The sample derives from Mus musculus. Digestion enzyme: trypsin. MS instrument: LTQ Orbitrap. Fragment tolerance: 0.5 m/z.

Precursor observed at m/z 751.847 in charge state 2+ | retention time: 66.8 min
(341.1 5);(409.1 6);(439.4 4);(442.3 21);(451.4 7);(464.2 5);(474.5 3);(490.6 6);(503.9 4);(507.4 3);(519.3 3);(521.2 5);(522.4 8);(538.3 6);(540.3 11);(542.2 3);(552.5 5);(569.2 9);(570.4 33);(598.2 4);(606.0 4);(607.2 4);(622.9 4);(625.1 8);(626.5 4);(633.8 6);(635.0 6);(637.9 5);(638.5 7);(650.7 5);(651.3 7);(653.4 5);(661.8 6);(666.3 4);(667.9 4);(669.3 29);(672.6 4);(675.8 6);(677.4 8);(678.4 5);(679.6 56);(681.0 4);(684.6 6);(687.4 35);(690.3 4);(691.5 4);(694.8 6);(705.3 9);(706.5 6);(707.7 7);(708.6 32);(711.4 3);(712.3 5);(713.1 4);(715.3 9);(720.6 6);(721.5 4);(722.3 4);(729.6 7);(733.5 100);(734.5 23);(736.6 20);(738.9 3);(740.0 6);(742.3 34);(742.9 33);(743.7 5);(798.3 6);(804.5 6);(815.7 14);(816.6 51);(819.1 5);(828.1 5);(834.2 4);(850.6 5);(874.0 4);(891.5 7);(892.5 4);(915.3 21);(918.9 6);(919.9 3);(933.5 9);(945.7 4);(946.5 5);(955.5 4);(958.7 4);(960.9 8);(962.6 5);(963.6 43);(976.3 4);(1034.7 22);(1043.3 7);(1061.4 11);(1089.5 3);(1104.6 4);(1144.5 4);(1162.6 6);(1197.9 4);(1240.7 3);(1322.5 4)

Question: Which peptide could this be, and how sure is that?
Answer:
1. MSSYAFFVQTC[Carbamidomethyl]R[Label:13C(6)]: confident

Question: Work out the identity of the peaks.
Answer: y3 442.3, y4 570.4, y6 816.6, y7 963.6, y8 1034.7, b5 540.3, b6 687.4, b8 933.5, b10 1162.6, y7-NH3 946.5, y11-H2O^2 677.4, b5-H2O 522.4, b10-H2O 1144.5, y5 or b6-H2O 669.3, prec-H2O^2 742.9

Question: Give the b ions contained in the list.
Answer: b5, b6, b8 and b10.

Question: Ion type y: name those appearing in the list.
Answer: y3, y4, y6, y7 and y8.

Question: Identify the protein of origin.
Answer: High mobility group protein B1 (Hmgb1, P63158), residues 13 to 24 (other genes whose proteins hold it: 1).